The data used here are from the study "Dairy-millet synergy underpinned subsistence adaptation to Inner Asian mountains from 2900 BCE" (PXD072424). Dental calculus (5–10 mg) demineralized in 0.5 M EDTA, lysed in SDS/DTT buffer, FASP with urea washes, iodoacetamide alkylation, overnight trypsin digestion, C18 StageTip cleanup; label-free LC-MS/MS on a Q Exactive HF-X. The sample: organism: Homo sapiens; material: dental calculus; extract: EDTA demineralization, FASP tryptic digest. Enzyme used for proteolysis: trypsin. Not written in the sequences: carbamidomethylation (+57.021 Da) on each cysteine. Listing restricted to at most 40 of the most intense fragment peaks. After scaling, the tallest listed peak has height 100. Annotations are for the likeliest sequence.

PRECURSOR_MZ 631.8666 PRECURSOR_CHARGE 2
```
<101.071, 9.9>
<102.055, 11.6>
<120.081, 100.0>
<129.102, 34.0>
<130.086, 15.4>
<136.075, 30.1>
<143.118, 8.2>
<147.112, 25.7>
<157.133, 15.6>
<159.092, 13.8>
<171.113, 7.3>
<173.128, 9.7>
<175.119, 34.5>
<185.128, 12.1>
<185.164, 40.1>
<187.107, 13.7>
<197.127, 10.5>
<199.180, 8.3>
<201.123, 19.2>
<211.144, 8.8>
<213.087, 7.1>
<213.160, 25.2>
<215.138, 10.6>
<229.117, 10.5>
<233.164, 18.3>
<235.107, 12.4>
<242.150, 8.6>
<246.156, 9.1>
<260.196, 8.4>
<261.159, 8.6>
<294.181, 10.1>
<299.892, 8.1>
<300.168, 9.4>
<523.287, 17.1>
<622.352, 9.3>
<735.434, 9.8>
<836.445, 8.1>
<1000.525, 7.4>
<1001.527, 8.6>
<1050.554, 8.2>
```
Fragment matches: y(1) at 147.112; y(2) at 294.181; y(4) at 523.287; y(5) at 622.352; y(6) at 735.434; y(8) at 1050.554; b(2) at 213.160; y(1)-H2O at 129.102; y(1)-NH3 at 130.086; a(2) at 185.164; internal VT-CO at 173.128; internal VT at 201.123; internal VE at 229.117; internal WL at 300.168; imm. Q at 101.071; imm. E at 102.055; imm. F at 120.081; imm. W at 159.092
Top candidate: IVEWLVTQFK (highly likely, 90%)
Elemental formula: C62H95N13O15
Mass error: +9.2 ppm
Intensity explained: 59%
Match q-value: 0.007
Precursor neutral mass: 1261.719 Da